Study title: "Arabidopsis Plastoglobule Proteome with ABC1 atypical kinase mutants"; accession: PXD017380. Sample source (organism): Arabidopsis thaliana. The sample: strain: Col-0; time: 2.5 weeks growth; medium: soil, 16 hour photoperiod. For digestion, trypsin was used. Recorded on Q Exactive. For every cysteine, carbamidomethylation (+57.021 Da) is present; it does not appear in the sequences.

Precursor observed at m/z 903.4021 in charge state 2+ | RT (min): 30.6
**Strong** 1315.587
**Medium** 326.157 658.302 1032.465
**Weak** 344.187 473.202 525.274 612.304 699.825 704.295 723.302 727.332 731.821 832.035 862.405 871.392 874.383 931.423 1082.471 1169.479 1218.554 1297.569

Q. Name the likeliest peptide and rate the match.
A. ETIM(+15.99)PGETGFDSYGASK
Certainty: high, 99%

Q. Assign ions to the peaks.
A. 344.187 is b(3) | 473.202 is b(4)-18 | 525.274 is y(5) | 612.304 is y(6) | 658.302 is y(13)^2 | 723.302 is y(14)-17^2 | 727.332 is y(7) | 731.821 is y(14)^2 | 874.383 is y(8) | 931.423 is y(9) | 1032.465 is y(10) | 1218.554 is y(12) | 1297.569 is y(13)-18 | 1315.587 is y(13)